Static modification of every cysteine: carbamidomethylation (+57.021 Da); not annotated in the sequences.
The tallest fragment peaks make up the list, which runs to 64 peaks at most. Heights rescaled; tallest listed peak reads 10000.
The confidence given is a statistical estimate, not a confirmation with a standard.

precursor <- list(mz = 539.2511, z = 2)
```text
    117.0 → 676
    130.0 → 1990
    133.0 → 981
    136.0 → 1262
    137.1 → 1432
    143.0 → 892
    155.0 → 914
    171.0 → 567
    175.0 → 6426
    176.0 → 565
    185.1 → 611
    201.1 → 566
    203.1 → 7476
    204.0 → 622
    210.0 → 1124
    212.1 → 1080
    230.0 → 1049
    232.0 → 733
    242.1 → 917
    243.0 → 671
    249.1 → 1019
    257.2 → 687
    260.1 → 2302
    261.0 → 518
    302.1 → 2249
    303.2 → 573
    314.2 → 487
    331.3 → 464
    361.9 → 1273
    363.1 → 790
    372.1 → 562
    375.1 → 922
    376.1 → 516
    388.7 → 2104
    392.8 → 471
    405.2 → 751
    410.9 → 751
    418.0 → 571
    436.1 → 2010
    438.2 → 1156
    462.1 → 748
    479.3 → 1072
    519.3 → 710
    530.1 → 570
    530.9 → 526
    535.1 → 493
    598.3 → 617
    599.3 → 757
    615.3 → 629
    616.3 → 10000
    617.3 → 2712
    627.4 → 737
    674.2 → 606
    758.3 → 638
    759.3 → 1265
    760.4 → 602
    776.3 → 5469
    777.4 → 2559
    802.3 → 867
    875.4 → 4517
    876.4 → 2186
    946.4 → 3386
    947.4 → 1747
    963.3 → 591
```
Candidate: MAVCPNYSK(+8.01)
Match confidence: confident, 99%
Other possibilities: none found
Backbone bonds with an ion: 8 of 8
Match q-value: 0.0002
From protein: Aromatic amino acid aminotransferase 2 (ARO9, P38840)
Location: 466-474
Taxon: Saccharomyces cerevisiae
Observed mass: 1076.488 Da
Residues the ladder does not order: none
Annotation:
```text
    117.0 → 676 <?>
    130.0 → 1990 <?>
    133.0 → 981 <?>
    136.0 → 1262 <immonium Y>
    137.1 → 1432 <y1-H2O>
    143.0 → 892 <?>
    155.0 → 914 <y1>
    171.0 → 567 <?>
    175.0 → 6426 <a2>
    176.0 → 565 <?>
    185.1 → 611 <b2-H2O>
    201.1 → 566 <?>
    203.1 → 7476 <b2>
    204.0 → 622 <?>
    210.0 → 1124 <?>
    212.1 → 1080 <?>
    230.0 → 1049 <?>
    232.0 → 733 <?>
    242.1 → 917 <y2>
    243.0 → 671 <?>
    249.1 → 1019 <?>
    257.2 → 687 <?>
    260.1 → 2302 <y4(2+)>
    261.0 → 518 <?>
    302.1 → 2249 <b3>
    303.2 → 573 <?>
    314.2 → 487 <?>
    331.3 → 464 <?>
    361.9 → 1273 <?>
    363.1 → 790 <?>
    372.1 → 562 <?>
    375.1 → 922 <?>
    376.1 → 516 <?>
    388.7 → 2104 <y6(2+)>
    392.8 → 471 <?>
    405.2 → 751 <y3>
    410.9 → 751 <?>
    418.0 → 571 <?>
    436.1 → 2010 <?>
    438.2 → 1156 <y7(2+)>
    462.1 → 748 <b4>
    479.3 → 1072 <?>
    519.3 → 710 <y4>
    530.1 → 570 <?>
    530.9 → 526 <?>
    535.1 → 493 <?>
    598.3 → 617 <y5-H2O>
    599.3 → 757 <y5-NH3>
    615.3 → 629 <?>
    616.3 → 10000 <y5>
    617.3 → 2712 <y5 iso1>
    627.4 → 737 <?>
    674.2 → 606 <?>
    758.3 → 638 <y6-H2O>
    759.3 → 1265 <y6-NH3>
    760.4 → 602 <y6-NH3 iso1>
    776.3 → 5469 <y6>
    777.4 → 2559 <y6 iso1>
    802.3 → 867 <?>
    875.4 → 4517 <y7>
    876.4 → 2186 <y7 iso1>
    946.4 → 3386 <y8>
    947.4 → 1747 <y8 iso1>
    963.3 → 591 <?>
```

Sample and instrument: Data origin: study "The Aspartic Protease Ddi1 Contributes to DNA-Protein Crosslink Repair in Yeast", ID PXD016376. Organism(s): Saccharomyces cerevisiae. The study asks whether the conserved aspartic protease Ddi1 helps repair DNA-protein crosslinks in budding yeast. Chromatin from yeast lacking WSS1 and DDI1, complemented with either wild-type DDI1 or the protease-dead ddi1-D220A and treated with hydroxyurea, was compared by SILAC proteomics. Chromatin pellets in 8 M urea, reduced/alkylated, Benzonase plus LysC then trypsin digestion, C18 desalting; 50 cm C18 nano-LC (nLC1000) on Orbitrap Fusion, HCD/EThcD fragmentation, ion-trap MS/MS, SILAC quantification. Sample conditions: material: chromatin fraction. Proteolytic enzyme: trypsin. Peptides were fragmented with HCD and the spectra were recorded on Orbitrap Fusion. Expect fragment mass errors of up to 0.5 m/z.